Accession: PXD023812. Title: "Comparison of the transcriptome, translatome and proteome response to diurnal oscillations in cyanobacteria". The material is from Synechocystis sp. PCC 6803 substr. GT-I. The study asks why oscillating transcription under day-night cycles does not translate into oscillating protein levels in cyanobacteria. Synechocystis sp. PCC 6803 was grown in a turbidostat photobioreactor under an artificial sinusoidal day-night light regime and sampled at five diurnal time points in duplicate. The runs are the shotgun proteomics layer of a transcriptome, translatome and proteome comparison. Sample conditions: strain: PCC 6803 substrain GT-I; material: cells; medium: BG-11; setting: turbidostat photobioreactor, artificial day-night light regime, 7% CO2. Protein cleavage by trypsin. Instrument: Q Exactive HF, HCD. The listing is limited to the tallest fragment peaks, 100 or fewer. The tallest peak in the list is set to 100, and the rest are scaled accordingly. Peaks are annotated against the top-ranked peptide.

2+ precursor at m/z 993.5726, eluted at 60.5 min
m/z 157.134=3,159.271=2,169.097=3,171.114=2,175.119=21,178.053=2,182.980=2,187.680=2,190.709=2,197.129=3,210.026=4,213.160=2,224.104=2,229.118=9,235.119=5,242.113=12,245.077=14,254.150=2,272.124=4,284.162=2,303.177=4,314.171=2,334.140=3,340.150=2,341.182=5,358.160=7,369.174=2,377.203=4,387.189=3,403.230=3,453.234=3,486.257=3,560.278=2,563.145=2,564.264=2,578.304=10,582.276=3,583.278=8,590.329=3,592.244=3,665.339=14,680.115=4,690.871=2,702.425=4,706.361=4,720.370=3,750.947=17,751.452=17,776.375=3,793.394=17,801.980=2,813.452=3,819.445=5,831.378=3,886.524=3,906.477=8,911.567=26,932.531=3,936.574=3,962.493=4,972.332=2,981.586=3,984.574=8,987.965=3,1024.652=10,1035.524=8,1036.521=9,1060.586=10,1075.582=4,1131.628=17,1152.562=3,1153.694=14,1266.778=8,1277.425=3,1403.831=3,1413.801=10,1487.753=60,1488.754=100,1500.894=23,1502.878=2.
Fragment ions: {"y1 +R": 175.119, "y9": 911.567, "y10 +L": 1024.652, "y11 +E": 1153.694, "y12 +L": 1266.778, "y13 +H": 1403.831, "y13++": 702.425, "y14 +P": 1500.894, "y14++": 750.947, "y17++ +GLT": 886.524, "b3 +DVG": 272.124, "b5 +LT": 486.257, "b7 +PH": 720.370, "b9 +LE": 962.493, "b10 +L": 1075.582, "p-H2O++": 984.574, "internal PGV": 254.150, "internal PHLEL": 590.329, "y14++ isotope": 751.452}
Ranked matches:
  DVGLTPHLELPGVTIGVIR, secure
Mods: none | Monoisotopic mass: 1985.1310 Da | Explained intensity: 29% | Bond coverage: 9 of 18 | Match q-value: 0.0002 | Protein match: Sll0553 protein (sll0553, Q55390) | Location: 320-338 | Organism: Synechocystis sp. | Order not fixed by the main ion series: D1-V2, L4-T5, P11-I18